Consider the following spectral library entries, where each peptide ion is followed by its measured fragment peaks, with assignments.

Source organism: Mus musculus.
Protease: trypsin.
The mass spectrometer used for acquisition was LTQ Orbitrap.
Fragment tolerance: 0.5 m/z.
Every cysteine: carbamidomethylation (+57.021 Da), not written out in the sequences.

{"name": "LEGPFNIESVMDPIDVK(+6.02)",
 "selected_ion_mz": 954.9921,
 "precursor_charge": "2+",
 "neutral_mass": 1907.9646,
 "peak_list": {"326.3": 7, "344.1": 5, "367.3": [6, "y3"], "425.1": 6, "442.0": 5, "510.0": 4, "512.1": 5, "527.7": 5, "576.4": 11, "577.4": [90, "y5"], "613.3": 7, "623.3": 4, "640.0": [10, "b6-H2O"], "641.1": [27, "b6-NH3"], "658.4": [9, "b6"], "665.2": 6, "671.3": 5, "688.0": 4, "691.5": 8, "692.3": [31, "y6"], "708.1": 7, "736.4": 9, "745.1": 4, "753.4": [4, "b7-H2O"], "754.2": [30, "b7-NH3"], "765.0": 5, "770.4": 7, "771.2": [14, "b7"], "778.2": 4, "802.0": 5, "805.2": [25, "y14++ or y7-H2O"], "809.4": 5, "818.5": 6, "819.3": 5, "820.2": 5, "822.3": 6, "823.3": [59, "y7"], "824.2": [4, "y7 isotope"], "825.0": [9, "y15-H2O++"], "826.5": 5, "829.3": 6, "833.7": [52, "y15++"], "834.5": 11, "837.8": 4, "841.3": 4, "844.4": 7, "849.5": 6, "854.8": 4, "883.3": [16, "b8-NH3"], "887.1": 10, "887.9": 5, "900.2": [16, "b8"], "910.6": 6, "911.4": 18, "912.5": 29, "919.3": 4, "922.4": [15, "y8"], "927.1": 57, "928.7": 5, "932.8": 21, "933.4": 9, "936.2": 10, "937.3": 55, "938.3": 22, "945.7": [10, "precursor-H2O++"], "970.4": [7, "b9-NH3"], "1008.6": 7, "1009.5": [43, "y9"], "1033.2": 6, "1050.8": 8, "1068.3": 16, "1069.4": 12, "1085.9": 5, "1086.7": 9, "1090.3": 8, "1120.2": 19, "1121.2": 6, "1138.4": [79, "y10"], "1139.2": [19, "y10 isotope"], "1150.3": 4, "1184.4": 4, "1199.6": [11, "b11-H2O"], "1216.8": 10, "1217.4": [9, "b11"], "1218.4": [6, "b11 isotope"], "1249.9": 5, "1250.9": 11, "1251.6": [19, "y11"], "1315.4": [8, "b12-NH3"], "1331.8": 8, "1332.5": [100, "b12"], "1365.3": [16, "y12"], "1413.2": 4, "1514.5": 5, "1524.7": [7, "b14-H2O"], "1542.3": 8, "1657.4": [42, "b15"], "1658.4": [20, "b15 isotope"], "1666.5": 4, "1756.4": 10}}
Probability correct: 0.99

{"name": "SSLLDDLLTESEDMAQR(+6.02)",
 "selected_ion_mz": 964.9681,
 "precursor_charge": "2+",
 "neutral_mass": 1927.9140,
 "peak_list": {"309.3": 11, "380.3": [17, "y3"], "497.9": 4, "511.2": [24, "y4"], "613.1": [5, "b6-H2O"], "626.3": [33, "y5"], "657.2": 4, "680.8": 3, "699.2": 3, "707.9": 4, "709.3": 6, "714.3": 6, "724.0": 3, "726.1": [16, "b7-H2O"], "744.2": [15, "b7"], "755.2": [25, "y6"], "756.1": [8, "y6 isotope"], "770.3": 3, "803.8": 6, "808.1": 6, "809.1": 3, "812.5": 5, "819.4": 3, "821.4": [8, "y14++"], "824.5": 6, "827.2": 3, "835.6": 4, "838.9": 10, "839.5": 3, "840.2": 3, "842.3": [100, "y7"], "843.3": [16, "y7 isotope"], "850.5": 4, "857.3": [28, "b8"], "858.3": [7, "b8 isotope"], "859.9": 5, "873.2": 4, "874.3": 4, "878.0": 5, "886.3": 3, "897.7": 3, "904.2": 4, "921.7": 6, "922.3": 38, "929.4": 4, "930.3": 4, "932.4": 4, "935.0": 5, "937.5": 5, "938.3": 7, "940.2": 27, "941.2": 5, "947.1": 39, "948.2": 32, "953.3": [11, "y8-H2O"], "954.4": [5, "y8-H2O isotope"], "955.9": [4, "precursor-H2O++"], "1051.2": 11, "1052.4": 3, "1054.5": 10, "1069.2": 30, "1070.1": 5, "1072.3": [79, "y9"], "1073.3": [23, "y9 isotope"], "1087.3": [16, "b10"], "1107.4": 6, "1138.0": 3, "1156.4": [6, "b11-H2O"], "1167.5": [8, "y10-H2O"], "1169.7": 4, "1174.3": 10, "1185.3": [34, "y10"], "1186.3": [9, "y10 isotope"], "1255.6": 3, "1267.1": 7, "1285.4": [7, "b12-H2O"], "1286.4": [3, "b12-H2O isotope"], "1298.5": [14, "y11"], "1303.1": 7, "1304.7": 3, "1337.3": 5, "1338.1": 3, "1413.6": [11, "y12"], "1418.2": 6, "1419.2": 8, "1528.4": 10, "1530.3": 6, "1531.4": 12, "1532.6": 5, "1548.9": 6, "1549.5": [19, "b14"], "1550.5": [6, "b14 isotope"], "1602.4": 8, "1603.7": 3, "1620.4": 9, "1621.4": 6, "1730.5": 5, "1731.4": 4, "1748.3": 14, "1749.4": 7}}
Probability correct: 0.99

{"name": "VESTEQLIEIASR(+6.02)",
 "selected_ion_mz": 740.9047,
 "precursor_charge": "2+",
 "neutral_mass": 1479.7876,
 "peak_list": {"229.0": [8, "b2"], "268.2": [32, "y2"], "311.7": 8, "321.3": 7, "339.2": [30, "y3"], "382.6": 7, "426.0": 7, "452.2": [39, "y4"], "492.0": 6, "546.1": [8, "b5"], "561.1": 7, "563.5": 10, "566.7": 8, "574.2": 8, "575.2": 9, "581.2": [95, "y5"], "592.7": 12, "593.4": 15, "594.4": 6, "597.4": 7, "599.9": 9, "617.8": 9, "628.4": 9, "635.3": 6, "637.2": 5, "642.3": 10, "653.8": 8, "657.4": 7, "672.4": 27, "674.2": [14, "b6"], "676.5": 6, "678.2": 31, "679.0": 27, "684.1": 12, "691.4": [10, "y12++"], "693.8": 14, "694.5": [69, "y6"], "695.5": [12, "y6 isotope"], "702.1": 9, "713.6": 6, "714.5": 15, "715.8": 7, "722.9": 100, "724.2": 15, "729.3": 9, "730.3": 8, "731.3": 6, "732.0": [31, "precursor-H2O++"], "751.0": 10, "770.2": [9, "b7-NH3"], "773.3": 6, "778.2": 13, "779.3": 8, "786.4": 7, "787.4": [18, "b7"], "806.9": 10, "807.5": [49, "y7"], "863.9": 13, "864.6": 6, "865.4": 7, "877.4": 8, "881.2": 7, "882.3": [18, "b8-H2O"], "885.8": 8, "888.4": 10, "894.2": 20, "894.8": 55, "895.9": 7, "900.2": [26, "b8"], "905.3": 9, "917.8": 7, "934.8": 7, "935.4": [40, "y8"], "936.4": [9, "y8 isotope"], "942.6": 7, "950.9": 14, "951.8": 16, "967.6": 8, "978.3": 9, "993.3": 8, "1010.5": 11, "1011.4": [11, "b9-H2O"], "1016.3": 7, "1017.9": 12, "1024.4": 11, "1025.6": 7, "1029.4": [27, "b9"], "1057.9": 7, "1064.5": [12, "y9"], "1097.9": 6, "1124.3": 13, "1125.3": 16, "1142.2": 44, "1143.5": 8, "1165.1": 7, "1195.3": 13, "1213.2": 47, "1234.7": [7, "y11-H2O"], "1252.4": [46, "y11"], "1282.4": 8}}
Probability correct: 0.99

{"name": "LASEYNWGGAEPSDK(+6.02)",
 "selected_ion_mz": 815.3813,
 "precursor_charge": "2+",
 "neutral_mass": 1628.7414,
 "peak_list": {"367.3": 3, "386.2": 3, "401.1": [7, "b4"], "411.1": 2, "434.2": 5, "452.3": [37, "y4"], "467.2": 3, "471.9": 3, "500.3": 2, "529.2": 5, "539.3": 7, "550.4": 3, "563.3": 5, "564.2": 2, "575.5": 3, "578.3": 4, "581.2": [16, "y5"], "587.1": 4, "592.4": 2, "602.4": 3, "613.2": 7, "615.4": 2, "617.3": 2, "618.2": 6, "628.7": 4, "643.2": 3, "644.1": 2, "652.2": [2, "y6"], "653.3": 4, "662.0": 2, "681.0": 2, "683.2": 3, "686.4": 4, "694.5": 6, "701.4": 7, "706.0": 4, "707.3": 9, "707.9": 3, "709.2": [13, "y7"], "711.3": 3, "714.5": 6, "715.8": 3, "723.2": [16, "y13++"], "742.5": 5, "743.6": 5, "750.2": 2, "755.7": 2, "764.3": 4, "766.2": [23, "y8"], "769.5": 4, "772.3": 19, "773.2": 11, "779.5": 3, "780.6": 5, "784.8": 3, "786.6": 3, "787.3": 5, "788.1": 2, "790.2": 3, "793.8": 3, "794.4": 5, "797.3": 100, "798.3": 21, "799.2": 8, "802.2": 10, "803.7": 15, "805.0": 6, "806.3": [24, "precursor-H2O++"], "839.0": 3, "846.1": 8, "847.4": 8, "849.6": 3, "860.3": 8, "880.4": 2, "904.3": [3, "b8-NH3"], "921.3": [4, "b8"], "935.4": 3, "949.0": 5, "952.4": [7, "y9"], "956.8": 2, "961.9": 2, "977.1": 3, "982.4": 4, "989.5": 4, "1014.3": 2, "1031.1": 2, "1032.1": 5, "1049.4": 8, "1066.4": [14, "y10"], "1115.4": 3, "1141.4": 2, "1150.4": 2, "1160.3": 5, "1161.3": [7, "b11-NH3"], "1178.3": [25, "b11"], "1179.4": [3, "b11 isotope"], "1229.4": [16, "y11"], "1445.6": [7, "y13"], "1446.3": 3, "1450.5": 2}}
Probability correct: 0.99